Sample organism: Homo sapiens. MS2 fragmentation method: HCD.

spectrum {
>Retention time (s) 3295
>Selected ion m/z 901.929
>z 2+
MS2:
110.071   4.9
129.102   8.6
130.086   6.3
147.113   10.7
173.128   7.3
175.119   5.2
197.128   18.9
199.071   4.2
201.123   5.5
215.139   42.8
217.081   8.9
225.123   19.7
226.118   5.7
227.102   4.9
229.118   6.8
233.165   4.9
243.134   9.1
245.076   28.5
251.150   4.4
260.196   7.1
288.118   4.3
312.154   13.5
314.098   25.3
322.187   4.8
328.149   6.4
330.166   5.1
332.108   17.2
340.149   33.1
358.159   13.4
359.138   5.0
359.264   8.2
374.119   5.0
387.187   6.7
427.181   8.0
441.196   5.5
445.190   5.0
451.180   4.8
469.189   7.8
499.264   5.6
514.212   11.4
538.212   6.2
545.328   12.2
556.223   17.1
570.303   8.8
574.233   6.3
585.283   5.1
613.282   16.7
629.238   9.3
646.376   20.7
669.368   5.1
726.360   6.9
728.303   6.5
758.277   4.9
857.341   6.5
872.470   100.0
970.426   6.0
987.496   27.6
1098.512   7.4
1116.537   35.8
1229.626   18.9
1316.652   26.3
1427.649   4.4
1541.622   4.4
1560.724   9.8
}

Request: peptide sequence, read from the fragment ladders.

At charge 2+, a precursor m/z of 901.929 gives a neutral mass of 1801.843 Da.

y series, reading in from the C-terminus, initial value water plus a proton (19.018):
y1 147.113: +128.095 = K
y2 260.196: +113.083 = L/I
y3 359.264: +99.068 = V
y(n) 545.328: +186.064 = a gap that could be W, or A + D, or E + G
y(n) 646.376: +101.048 = T
y(n) 872.470: +226.094 = a gap that could be E + P
y(n) 987.496: +115.026 = D
y(n) 1116.537: +129.041 = E
y(n) 1229.626: +113.089 = L/I
y(n) 1316.652: +87.026 = S
y(n) 1560.724: +244.072 = a gap that could be D + E, or M(+15.99) + P
Mass difference, last y ion to MH+: 242.13 = a gap that could be E + L/I, or K + N

b series (read from the N-terminus; start 1.007, a proton):
b2 243.134: +242.127 = a gap that could be E + L/I, or K + N
b3 358.159: +115.025 = D
b5 574.233: +216.074 = a gap that could be D + T, or E + S

b 358.159 plus y 1316.652 differs from the neutral mass plus two protons by 129.05 = E

Partial sequence: {242.127}DESLED{226.094}T{186.064}VLK. Mass does not tell L from I, so L stands for either.

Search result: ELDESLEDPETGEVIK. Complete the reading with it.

The gap of 242.127 is EL, calculated 242.127.
The gap of 226.094 is PE, calculated 226.095.
The gap of 186.064 is GE, calculated 186.064.
Its calculated mass is 1801.847 Da, and the precursor gives 1801.843.

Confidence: almost certain, 99%
Ions assigned:
y8	872.470
a2	215.139
y10	1116.537
b3-H2O	340.149
internal DE	245.076
y9	987.496
y12	1316.652
internal DES-H2O	314.098
y6	646.376
b2-H2O	225.123
y11	1229.626
internal DES	332.108
b5-H2O	556.223
internal PETGEV	613.282
b3	358.159
y5	545.328
internal PETGE	514.212
y1	147.113
y14	1560.724
b2	243.134
internal ES	217.081
y1-H2O	129.102
y3	359.264
b4-H2O	469.189
internal SL-CO	173.128
y2	260.196
internal LD	229.118
internal TGEV	387.187
internal PET	328.149
b5	574.233
y1-NH3	130.086
internal SL	201.123
a3	330.166
internal LDES	445.190
internal PE	227.102
internal ETG	288.118
internal ES-H2O	199.071